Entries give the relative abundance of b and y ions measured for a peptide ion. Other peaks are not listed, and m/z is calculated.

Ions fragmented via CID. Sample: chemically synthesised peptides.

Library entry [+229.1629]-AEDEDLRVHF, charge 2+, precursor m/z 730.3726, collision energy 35
<pre>
m/z=301.207, height=0.020, label=b1
m/z=303.145, height=0.020, label=y2
m/z=393.716, height=0.010, label=y6 2+
m/z=402.214, height=0.030, label=y3
m/z=430.250, height=0.050, label=b2
m/z=515.751, height=0.010, label=y8 2+
m/z=529.769, height=0.060, label=b7 2+
m/z=545.277, height=0.240, label=b3
m/z=558.315, height=0.020, label=y4
m/z=579.304, height=0.030, label=b8 2+
m/z=580.273, height=0.020, label=y9 2+
m/z=647.833, height=0.360, label=b9 2+
m/z=671.399, height=0.940, label=y5
m/z=674.319, height=0.110, label=b4
m/z=786.426, height=0.030, label=y6
m/z=789.346, height=1.000, label=b5
m/z=902.430, height=0.020, label=b6
m/z=915.468, height=0.140, label=y7
m/z=1030.495, height=0.040, label=y8
m/z=1058.532, height=0.020, label=b7
m/z=1157.600, height=0.010, label=b8
m/z=1159.538, height=0.020, label=y9
</pre>

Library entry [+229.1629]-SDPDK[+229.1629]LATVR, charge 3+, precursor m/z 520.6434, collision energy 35
<pre>
m/z=175.119, height=0.020, label=y1
m/z=432.229, height=0.480, label=b2
m/z=458.811, height=0.250, label=y6 2+
m/z=501.287, height=0.020, label=b5 2+
m/z=557.829, height=0.020, label=b6 2+
m/z=564.851, height=1.000, label=y8 2+
m/z=593.348, height=0.030, label=b7 2+
m/z=622.364, height=0.010, label=y9 2+
m/z=644.309, height=0.130, label=b4
m/z=693.406, height=0.050, label=b9 2+
</pre>

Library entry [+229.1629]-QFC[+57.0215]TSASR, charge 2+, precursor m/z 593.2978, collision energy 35
<pre>
m/z=175.119, height=0.210, label=y1
m/z=210.614, height=0.020, label=y4 2+
m/z=261.138, height=0.130, label=y5 2+
m/z=262.151, height=0.100, label=y2
m/z=333.188, height=0.150, label=y3
m/z=341.153, height=0.020, label=y6 2+
m/z=358.229, height=0.720, label=b1
m/z=414.687, height=0.040, label=y7 2+
m/z=420.220, height=0.180, label=y4
m/z=505.297, height=0.500, label=b2
m/z=521.268, height=0.310, label=y5
m/z=665.328, height=0.370, label=b3
m/z=681.298, height=0.500, label=y6
m/z=766.376, height=0.420, label=b4
m/z=828.367, height=1.000, label=y7
m/z=853.408, height=0.460, label=b5
m/z=924.445, height=0.680, label=b6
m/z=1011.477, height=0.720, label=b7
</pre>

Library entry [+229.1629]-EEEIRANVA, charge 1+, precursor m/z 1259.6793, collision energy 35
<pre>
m/z=359.213, height=0.030, label=b1
m/z=488.255, height=0.130, label=b2
m/z=530.305, height=0.050, label=y5
m/z=617.298, height=0.360, label=b3
m/z=643.389, height=0.980, label=y6
m/z=730.382, height=0.260, label=b4
m/z=772.431, height=0.480, label=y7
m/z=886.483, height=0.410, label=b5
m/z=901.474, height=1.000, label=y8
m/z=957.520, height=0.100, label=b6
m/z=1071.563, height=0.400, label=b7
m/z=1170.632, height=0.450, label=b8
</pre>

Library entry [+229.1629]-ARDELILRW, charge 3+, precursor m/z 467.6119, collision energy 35
<pre>
m/z=229.158, height=0.222, label=b2 2+
m/z=286.671, height=1.000, label=b3 2+
m/z=351.193, height=1.000, label=b4 2+
m/z=407.735, height=0.333, label=b5 2+
m/z=474.282, height=0.333, label=y3
m/z=520.819, height=0.444, label=b7 2+
m/z=587.366, height=0.444, label=y4
m/z=700.450, height=0.444, label=y5
m/z=701.378, height=0.222, label=b4
m/z=829.493, height=0.222, label=y6
</pre>

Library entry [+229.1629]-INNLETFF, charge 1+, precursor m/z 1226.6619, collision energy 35
<pre>
m/z=343.254, height=0.018, label=b1
m/z=457.297, height=0.123, label=b2
m/z=543.245, height=0.158, label=y4
m/z=571.340, height=0.509, label=b3
m/z=656.329, height=0.246, label=y5
m/z=684.424, height=0.491, label=b4
m/z=770.372, height=0.035, label=y6
m/z=813.467, height=1.000, label=b5
m/z=914.514, height=0.667, label=b6
m/z=1061.583, height=0.351, label=b7
</pre>

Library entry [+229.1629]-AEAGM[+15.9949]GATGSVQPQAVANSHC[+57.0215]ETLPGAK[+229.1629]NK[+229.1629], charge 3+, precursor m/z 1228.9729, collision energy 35
<pre>
m/z=430.250, height=0.043, label=b2
m/z=490.319, height=0.043, label=y2
m/z=536.848, height=0.087, label=y6 2+
m/z=705.344, height=0.043, label=b5
m/z=833.402, height=0.043, label=b7
m/z=847.577, height=0.087, label=y3
m/z=856.980, height=0.087, label=y11 2+
m/z=900.496, height=0.174, label=y12 2+
m/z=934.450, height=0.043, label=b8
m/z=957.517, height=0.087, label=y13 2+
m/z=975.635, height=0.043, label=y5
m/z=993.036, height=0.217, label=y14 2+
m/z=1042.570, height=0.087, label=y15 2+
m/z=1055.513, height=0.087, label=b20 2+
m/z=1072.688, height=1.000, label=y6
m/z=1078.088, height=0.043, label=y16 2+
m/z=1078.504, height=0.087, label=b10
m/z=1135.528, height=0.043, label=b21 2+
m/z=1177.572, height=0.217, label=b11
m/z=1185.772, height=0.217, label=y7
m/z=1190.644, height=0.870, label=y18 2+
m/z=1200.050, height=0.130, label=b22 2+
m/z=1250.573, height=0.130, label=b23 2+
m/z=1254.673, height=0.087, label=y19 2+
m/z=1286.820, height=0.217, label=y8
m/z=1304.208, height=0.043, label=y20 2+
m/z=1305.631, height=0.391, label=b12
m/z=1307.115, height=0.391, label=b24 2+
m/z=1347.724, height=0.087, label=y21 2+
m/z=1376.234, height=0.174, label=y22 2+
m/z=1415.862, height=0.087, label=y9
m/z=1419.671, height=0.087, label=b27 2+
m/z=1426.758, height=0.174, label=y23 2+
m/z=1490.787, height=0.130, label=y25 2+
m/z=1530.742, height=0.043, label=b14
m/z=1564.305, height=0.087, label=y26 2+
m/z=1575.893, height=0.174, label=y10
m/z=1592.816, height=0.043, label=y27 2+
m/z=1598.300, height=0.087, label=b28 2+
m/z=1601.779, height=0.043, label=b15
m/z=1628.334, height=0.130, label=y28 2+
m/z=1655.321, height=0.043, label=b29 2+
m/z=1700.848, height=0.087, label=b16
m/z=1771.885, height=0.043, label=b17
m/z=1885.927, height=0.043, label=b18
m/z=1972.960, height=0.043, label=b19
m/z=1985.064, height=0.043, label=y14
</pre>

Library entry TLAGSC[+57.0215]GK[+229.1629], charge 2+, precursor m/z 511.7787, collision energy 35
<pre>
m/z=215.139, height=0.140, label=b2
m/z=286.176, height=0.100, label=b3
m/z=340.684, height=0.060, label=y4 2+
m/z=343.198, height=0.040, label=b4
m/z=369.194, height=0.030, label=y5 2+
m/z=376.276, height=0.100, label=y1
m/z=404.713, height=1.000, label=y6 2+
m/z=430.230, height=0.070, label=b5
m/z=433.297, height=0.370, label=y2
m/z=461.255, height=0.040, label=y7 2+
m/z=590.260, height=0.060, label=b6
m/z=593.328, height=0.290, label=y3
m/z=647.282, height=0.020, label=b7
m/z=680.360, height=0.130, label=y4
m/z=737.381, height=0.300, label=y5
m/z=808.418, height=0.200, label=y6
</pre>

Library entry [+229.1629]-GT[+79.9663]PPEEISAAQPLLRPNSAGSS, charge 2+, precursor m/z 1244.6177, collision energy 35
<pre>
m/z=468.206, height=1.000, label=b2
m/z=522.215, height=0.010, label=y6
m/z=565.258, height=0.010, label=b3
m/z=613.828, height=0.020, label=y12 2+
m/z=619.268, height=0.110, label=y7
m/z=649.347, height=0.010, label=y13 2+
m/z=662.311, height=0.010, label=b4
m/z=684.865, height=0.210, label=y14 2+
m/z=728.381, height=0.030, label=y15 2+
m/z=775.369, height=0.210, label=y8
m/z=784.923, height=0.160, label=y16 2+
m/z=791.354, height=0.090, label=b5
m/z=849.444, height=0.060, label=y17 2+
m/z=888.453, height=0.130, label=y9
m/z=913.966, height=0.070, label=y18 2+
m/z=920.396, height=0.130, label=b6
m/z=935.487, height=0.190, label=b15 2+
m/z=962.492, height=0.010, label=y19 2+
m/z=984.014, height=0.060, label=b16 2+
m/z=1001.537, height=0.260, label=y10
m/z=1011.019, height=0.630, label=y20 2+
m/z=1033.480, height=0.200, label=b7
m/z=1041.035, height=0.120, label=b17 2+
m/z=1084.551, height=0.110, label=b18 2+
m/z=1098.590, height=0.890, label=y11
m/z=1101.526, height=0.050, label=y21 2+
m/z=1120.070, height=0.130, label=b19 2+
m/z=1120.512, height=0.090, label=b8
m/z=1148.580, height=0.200, label=b20 2+
m/z=1191.550, height=0.140, label=b9
m/z=1192.096, height=0.140, label=b21 2+
m/z=1226.649, height=0.930, label=y12
m/z=1262.587, height=0.070, label=b10
m/z=1297.686, height=0.250, label=y13
m/z=1368.723, height=0.210, label=y14
m/z=1390.645, height=0.260, label=b11
m/z=1455.755, height=0.440, label=y15
m/z=1487.698, height=0.010, label=b12
m/z=1568.839, height=0.340, label=y16
m/z=1600.782, height=0.030, label=b13
m/z=1697.882, height=0.220, label=y17
m/z=1713.866, height=0.090, label=b14
m/z=1826.924, height=0.080, label=y18
m/z=1869.967, height=0.060, label=b15
m/z=1923.977, height=0.110, label=y19
m/z=1967.020, height=0.030, label=b16
</pre>